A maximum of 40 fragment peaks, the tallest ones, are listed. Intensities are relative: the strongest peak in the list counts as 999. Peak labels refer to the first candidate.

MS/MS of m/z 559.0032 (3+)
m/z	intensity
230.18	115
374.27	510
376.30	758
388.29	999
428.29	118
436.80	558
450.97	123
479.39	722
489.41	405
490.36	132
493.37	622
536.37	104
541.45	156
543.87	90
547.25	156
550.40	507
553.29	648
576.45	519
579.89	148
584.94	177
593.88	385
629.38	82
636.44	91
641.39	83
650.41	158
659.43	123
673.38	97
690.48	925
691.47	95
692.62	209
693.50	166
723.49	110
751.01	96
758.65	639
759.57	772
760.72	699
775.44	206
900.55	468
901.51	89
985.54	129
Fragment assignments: y1 +K[+229.1629] (376.30), y2 +I (489.41), y3 +S (576.45), y4 +N (690.48), y6 +PI (900.55), y6(2+) (450.97), b4 (775.44), b4(2+) (388.29), b5(2+) +P (436.80), b6 +I (985.54), b6(2+) (493.37), b7(2+) +N (550.40), b8(2+) +S (593.88), b9(2+) +I (650.41), y4-NH3 (673.38), y9-H2O(2+) (636.44), b3-NH3 (629.38), b7-H2O(2+) (541.45), b8-H2O(2+) (584.94), b9-H2O(2+) (641.39), p-H2O(3+) (553.29), y2 iso1 (490.36), y4 iso1 (691.47), y6 iso1 (901.51)
Suggested sequence: [+229.1629]-RPYEPINSIK[+229.1629]
Estimated probability: 99%
Modifications: a TMT 6/10/11-plex tag on the N-terminus and a TMT 6/10/11-plex tag on K10 | Elemental formula: C71[13C]8H129N17[15N]2O20 | Share of listed intensity explained: 64% | Neutral mass: 1673.988 Da | Order not shown by the fragments: R1-E4

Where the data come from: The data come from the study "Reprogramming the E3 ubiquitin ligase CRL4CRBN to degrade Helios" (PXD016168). In terms of species, the sample is from Homo sapiens. Sample conditions: run type: fraction series; strain: Jurkat; material: cells; health: T-cell acute lymphoblastic leukemia cell line; time: 4 hours; tmt channels: vehicle (DMSO) x3, ALV1 1 µM, ALV2 1 µM; fraction: 2. The proteins had been digested by trypsin. The instrument in this experiment was Orbitrap Fusion Lumos; ions were fragmented by CID. Fragment masses are of low resolution, good to about 0.5 m/z.